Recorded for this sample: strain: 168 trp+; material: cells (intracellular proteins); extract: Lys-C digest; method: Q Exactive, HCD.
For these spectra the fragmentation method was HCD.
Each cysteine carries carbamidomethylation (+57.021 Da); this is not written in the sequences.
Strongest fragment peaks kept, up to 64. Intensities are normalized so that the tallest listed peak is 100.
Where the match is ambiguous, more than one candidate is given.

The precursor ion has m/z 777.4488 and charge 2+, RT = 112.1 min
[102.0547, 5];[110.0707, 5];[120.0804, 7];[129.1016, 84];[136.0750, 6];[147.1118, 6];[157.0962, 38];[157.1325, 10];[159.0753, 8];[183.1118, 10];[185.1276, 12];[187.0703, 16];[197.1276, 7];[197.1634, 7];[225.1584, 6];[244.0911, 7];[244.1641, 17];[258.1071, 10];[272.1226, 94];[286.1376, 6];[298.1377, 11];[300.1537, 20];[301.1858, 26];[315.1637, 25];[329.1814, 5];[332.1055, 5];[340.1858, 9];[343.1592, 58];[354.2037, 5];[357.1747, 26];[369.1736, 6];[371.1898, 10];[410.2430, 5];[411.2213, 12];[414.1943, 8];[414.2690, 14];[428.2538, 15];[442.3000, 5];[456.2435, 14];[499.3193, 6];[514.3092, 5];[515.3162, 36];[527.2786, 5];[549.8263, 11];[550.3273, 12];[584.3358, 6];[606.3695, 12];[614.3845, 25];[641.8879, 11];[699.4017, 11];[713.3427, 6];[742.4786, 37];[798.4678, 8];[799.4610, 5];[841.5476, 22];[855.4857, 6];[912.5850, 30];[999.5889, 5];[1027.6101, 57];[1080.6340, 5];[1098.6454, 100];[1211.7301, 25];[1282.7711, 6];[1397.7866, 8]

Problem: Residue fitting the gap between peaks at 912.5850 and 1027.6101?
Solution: Observed 115.0251, residue mass 115.0269, matched to aspartate (D).

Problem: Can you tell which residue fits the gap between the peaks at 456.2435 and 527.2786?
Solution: The spacing of 71.0351 matches alanine (A), whose residue mass is 71.0371.

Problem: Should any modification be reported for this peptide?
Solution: None.

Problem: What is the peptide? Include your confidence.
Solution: GVDALADAVKVTLGPK
Confidence: secure

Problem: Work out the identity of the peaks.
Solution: 129.1016 a2, 147.1118 y1, 157.0962 b2, 157.1325 internal AL-CO, 159.0753 internal DA-CO, 185.1276 internal AL, 187.0703 internal DA, 244.1641 y2, 258.1071 internal ADA, 272.1226 b3, 286.1376 internal VDA, 300.1537 internal DAL, 301.1858 y3, 315.1637 a4, 343.1592 b4, 357.1747 internal ADAV, 371.1898 internal DALA, 414.2690 y4, 442.3000 internal KVTL, 456.2435 b5, 514.3092 y10++, 515.3162 y5, 527.2786 b6, 549.8263 y11++, 550.3273 y11++ iso1, 606.3695 y12++, 614.3845 y6, 641.8879 y13++, 699.4017 y14++, 713.3427 b8, 742.4786 y7, 841.5476 y8, 912.5850 y9, 1027.6101 y10, 1080.6340 y11-H2O, 1098.6454 y11, 1211.7301 y12, 1282.7711 y13, 1397.7866 y14

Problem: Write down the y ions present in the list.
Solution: y1, y2, y3, y4, y5, y6, y7, y8, y9, y10, y11, y12, y13 and y14.